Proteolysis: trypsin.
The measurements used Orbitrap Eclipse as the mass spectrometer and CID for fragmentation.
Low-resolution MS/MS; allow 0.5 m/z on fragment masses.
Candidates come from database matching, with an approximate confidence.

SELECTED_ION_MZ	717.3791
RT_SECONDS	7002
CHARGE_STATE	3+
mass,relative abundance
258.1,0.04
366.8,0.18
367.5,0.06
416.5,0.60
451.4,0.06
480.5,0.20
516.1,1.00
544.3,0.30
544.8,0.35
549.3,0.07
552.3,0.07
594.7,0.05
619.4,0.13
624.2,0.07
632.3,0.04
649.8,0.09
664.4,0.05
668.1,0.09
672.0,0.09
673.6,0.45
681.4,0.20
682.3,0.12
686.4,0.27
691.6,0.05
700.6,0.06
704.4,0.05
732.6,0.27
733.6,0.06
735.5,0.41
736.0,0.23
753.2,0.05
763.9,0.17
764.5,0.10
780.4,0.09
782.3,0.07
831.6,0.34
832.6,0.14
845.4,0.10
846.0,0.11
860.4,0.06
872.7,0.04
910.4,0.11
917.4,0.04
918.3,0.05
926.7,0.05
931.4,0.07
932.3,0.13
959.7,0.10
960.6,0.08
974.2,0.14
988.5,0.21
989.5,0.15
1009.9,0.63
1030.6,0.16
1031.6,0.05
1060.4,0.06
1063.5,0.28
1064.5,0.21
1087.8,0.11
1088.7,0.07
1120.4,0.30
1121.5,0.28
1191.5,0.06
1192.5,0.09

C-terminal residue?
Asparagine, N.

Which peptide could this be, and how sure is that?
#1 (tmtpro)-AGSVLVQAGPWVGYEQAN (confidence 0.99)

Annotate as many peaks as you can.
366.8: b5^2+, 416.5: b6^2+, 480.5: b7^2+, 516.1: b8^2+, 544.8: b9^2+, 619.4: b4, 624.2: y5, 664.4: y6-NH3, 681.4: y6, 686.4: b11^2+, 732.6: b5, 733.6: b5 isotope, 735.5: b12^2+, 763.9: b13^2+, 780.4: y7, 831.6: b6, 832.6: b6 isotope, 845.4: b14^2+, 910.4: b15^2+, 959.7: b7, 960.6: b7 isotope, 974.2: b16^2+, 1009.9: b17^2+, 1030.6: b8, 1031.6: b8 isotope, 1063.5: y9, 1064.5: y9 isotope, 1087.8: b9, 1088.7: b9 isotope, 1120.4: y10, 1191.5: y11